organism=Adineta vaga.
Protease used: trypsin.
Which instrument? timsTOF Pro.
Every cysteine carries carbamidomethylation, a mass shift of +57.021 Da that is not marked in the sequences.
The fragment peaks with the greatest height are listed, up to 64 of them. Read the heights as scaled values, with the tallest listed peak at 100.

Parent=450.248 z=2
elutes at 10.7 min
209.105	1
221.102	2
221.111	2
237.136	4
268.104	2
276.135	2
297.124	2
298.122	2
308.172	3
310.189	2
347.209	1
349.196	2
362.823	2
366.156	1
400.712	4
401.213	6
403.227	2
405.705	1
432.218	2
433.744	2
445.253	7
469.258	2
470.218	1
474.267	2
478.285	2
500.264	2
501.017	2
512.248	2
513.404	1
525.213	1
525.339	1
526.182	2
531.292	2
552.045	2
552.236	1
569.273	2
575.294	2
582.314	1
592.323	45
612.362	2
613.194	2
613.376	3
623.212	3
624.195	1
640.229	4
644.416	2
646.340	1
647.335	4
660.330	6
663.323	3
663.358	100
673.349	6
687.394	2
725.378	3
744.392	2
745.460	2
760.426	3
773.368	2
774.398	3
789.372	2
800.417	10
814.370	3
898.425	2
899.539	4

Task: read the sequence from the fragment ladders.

The precursor at m/z 450.248 with charge 2+ has a neutral mass of 898.481 Da.

The y series goes from the C-terminus, and its starting value is water plus a proton (19.018):
y(n) 445.253: +426.235 = a gap (residues unknown)
y(n) 592.323: +147.070 = F
y(n) 663.358: +71.035 = A
y(n) 800.417: +137.059 = H
Between the last y ion and the whole peptide (MH+): 99.07 = V

b series, N-terminal residue first, counted from a proton (1.007):
b2 237.136: +236.129 = maybe H + V; order not shown
b3 308.172: +71.036 = A
b(n) 725.378: +417.206 = a gap (residues unknown)
From the final b ion to the full peptide (MH+, water subtracted): 156.10 = R

Joining the ladders at b 725.378 and y 445.253: 270.14 = maybe N + R; order not shown

Reading, N- to C-terminus: VHAF[270.14]R (unresolved stretches are given as masses).

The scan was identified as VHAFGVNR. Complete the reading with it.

270.14 = GVN (calculated 270.133)
Peptide mass: 898.477 Da (calculated).

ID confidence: 0.99
Identified fragments: 209.105 -> int HA; 237.136 -> b2+; 276.135 -> int AFG; 308.172 -> b3+; 400.712 -> y7++; 445.253 -> y4+; 575.294 -> y5-NH3+; 592.323 -> y5+; 663.358 -> y6+; 725.378 -> b7+; 800.417 -> y7+